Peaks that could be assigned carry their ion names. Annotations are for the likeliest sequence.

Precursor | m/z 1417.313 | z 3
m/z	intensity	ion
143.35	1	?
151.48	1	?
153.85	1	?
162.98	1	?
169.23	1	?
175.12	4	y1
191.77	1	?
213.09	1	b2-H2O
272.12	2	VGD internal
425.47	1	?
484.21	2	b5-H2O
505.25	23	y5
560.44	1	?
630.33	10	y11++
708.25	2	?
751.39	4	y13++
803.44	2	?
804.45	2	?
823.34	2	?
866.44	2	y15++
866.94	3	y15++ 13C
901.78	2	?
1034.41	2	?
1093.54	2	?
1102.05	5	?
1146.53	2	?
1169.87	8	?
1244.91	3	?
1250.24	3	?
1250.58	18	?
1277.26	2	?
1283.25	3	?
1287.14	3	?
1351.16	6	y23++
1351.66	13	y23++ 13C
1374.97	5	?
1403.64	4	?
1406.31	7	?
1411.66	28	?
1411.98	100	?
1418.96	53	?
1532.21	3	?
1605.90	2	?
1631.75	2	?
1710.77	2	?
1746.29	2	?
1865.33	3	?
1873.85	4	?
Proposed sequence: ETVGDLEAMNEMNDELQENARETELELREQLDMAGAR [toss-up]
Observed mass: 4248.917 Da

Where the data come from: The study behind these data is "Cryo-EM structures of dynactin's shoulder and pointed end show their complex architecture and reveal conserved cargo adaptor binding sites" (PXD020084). Organism of origin: Homo sapiens. Sample details: run type: fraction series; material: purified dynactin complex from brain; treatment: BS3 crosslinking; dose: 1.5 mM BS3; time: 2 hours crosslinking at 4 °C; extract: peptide size exclusion crosslink enrichment; fraction: SEC fraction 10. Proteolytic enzyme: trypsin. For these measurements the instrument was Orbitrap Fusion Lumos.